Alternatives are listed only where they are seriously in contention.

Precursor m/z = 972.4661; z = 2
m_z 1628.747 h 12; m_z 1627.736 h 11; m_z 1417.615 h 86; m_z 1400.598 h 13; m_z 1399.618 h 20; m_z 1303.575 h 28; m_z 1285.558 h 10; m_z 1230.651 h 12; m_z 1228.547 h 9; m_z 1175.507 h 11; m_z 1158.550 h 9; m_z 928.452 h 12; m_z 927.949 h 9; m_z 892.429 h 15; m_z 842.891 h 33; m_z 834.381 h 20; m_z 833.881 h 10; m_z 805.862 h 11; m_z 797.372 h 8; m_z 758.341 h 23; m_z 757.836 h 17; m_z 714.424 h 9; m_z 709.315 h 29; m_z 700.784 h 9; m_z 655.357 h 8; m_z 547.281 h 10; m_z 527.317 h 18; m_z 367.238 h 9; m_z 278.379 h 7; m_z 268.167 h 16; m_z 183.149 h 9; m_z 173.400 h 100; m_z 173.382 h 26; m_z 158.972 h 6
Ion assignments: 268.17 = int. PIG; 527.32 = y6; 700.78 = b14-NH3++; 709.32 = b14++; 757.84 = b15++; 758.34 = b15++ isotope; 797.37 = b7; 805.86 = b16-NH3++; 833.88 = b17-H2O++; 834.38 = b17-NH3++; 842.89 = b17++; 892.43 = b18++; 927.95 = b19++; 928.45 = b19++ isotope; 1175.51 = b11; 1285.56 = b13-H2O; 1303.58 = b13; 1399.62 = b14-H2O; 1400.60 = b14-NH3; 1417.62 = b14; 1627.74 = b16; 1628.75 = b16 isotope
Best hit: EWTVGSHGGTYGANPIGVAA - 90%
Calculated mass: 1942.9173 Da | Precursor error: +0.2 ppm | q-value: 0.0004 | Protein: (S)-3-amino-2-methylpropionate transaminase (davT1, A0A0D8FYL7) | Residues: 281-300 | Organism: Ferrimicrobium acidiphilum | Neutral mass: 1942.918 Da | Order not shown by the fragments: E1-H7, G8-Y11, G12-A13

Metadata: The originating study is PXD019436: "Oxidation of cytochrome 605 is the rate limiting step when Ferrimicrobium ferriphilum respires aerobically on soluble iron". organism=Ferrimicrobium acidiphilum DSM 19497. Experimental condition: run type: fraction series; strain: DSM 19497; material: cells; fraction: basic reverse phase fraction 09. Digestion of the proteins employed trypsin. Peptides were fragmented with HCD and the spectra were recorded on Orbitrap Fusion.